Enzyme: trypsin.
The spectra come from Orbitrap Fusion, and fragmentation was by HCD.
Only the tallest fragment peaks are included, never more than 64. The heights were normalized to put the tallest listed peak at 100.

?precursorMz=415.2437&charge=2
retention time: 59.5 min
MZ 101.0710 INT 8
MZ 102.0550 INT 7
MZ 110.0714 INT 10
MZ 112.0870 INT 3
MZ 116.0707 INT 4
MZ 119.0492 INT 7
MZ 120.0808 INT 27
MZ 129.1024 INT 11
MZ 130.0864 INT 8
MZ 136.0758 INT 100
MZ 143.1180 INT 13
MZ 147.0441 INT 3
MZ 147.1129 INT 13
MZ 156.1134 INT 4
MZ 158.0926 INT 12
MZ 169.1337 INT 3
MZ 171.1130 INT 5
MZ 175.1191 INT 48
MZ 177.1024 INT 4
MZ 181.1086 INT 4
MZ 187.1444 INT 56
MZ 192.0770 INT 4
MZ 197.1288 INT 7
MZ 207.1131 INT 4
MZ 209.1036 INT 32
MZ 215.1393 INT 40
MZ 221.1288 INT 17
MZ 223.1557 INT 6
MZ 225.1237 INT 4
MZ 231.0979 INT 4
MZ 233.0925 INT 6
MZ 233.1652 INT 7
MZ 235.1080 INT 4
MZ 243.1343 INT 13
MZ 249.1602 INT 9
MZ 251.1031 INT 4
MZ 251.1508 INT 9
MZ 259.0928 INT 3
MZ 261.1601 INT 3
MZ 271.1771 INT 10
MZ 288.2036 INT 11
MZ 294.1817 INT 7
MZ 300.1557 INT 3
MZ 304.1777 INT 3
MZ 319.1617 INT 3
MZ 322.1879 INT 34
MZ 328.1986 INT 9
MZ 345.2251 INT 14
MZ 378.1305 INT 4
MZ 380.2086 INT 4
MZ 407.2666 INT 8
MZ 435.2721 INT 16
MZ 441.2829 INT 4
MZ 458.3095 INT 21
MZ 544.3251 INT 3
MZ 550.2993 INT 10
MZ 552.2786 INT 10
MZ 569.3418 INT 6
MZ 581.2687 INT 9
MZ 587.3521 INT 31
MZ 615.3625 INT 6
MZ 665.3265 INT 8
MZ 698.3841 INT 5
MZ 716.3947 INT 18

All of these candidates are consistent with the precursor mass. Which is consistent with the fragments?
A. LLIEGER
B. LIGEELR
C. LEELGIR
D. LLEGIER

Answer: C
Matched b and y ions stand at 2 for A, 3 for B, 8 for C and 2 for D.

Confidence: 0.99
Peak identities:
mz,ion
102.0550,imm(E)
112.0870,imm(R-NH3)
158.0926,y1-NH3
175.1191,y1
215.1393,a2
225.1237,b2-H2O
243.1343,b2
271.1771,y2-NH3
288.2036,y2
294.1817,y5++
300.1557,internal ELG
328.1986,y3-NH3
345.2251,y3
441.2829,y4-NH3
458.3095,y4
569.3418,y5-H2O
587.3521,y5
698.3841,y6-H2O
716.3947,y6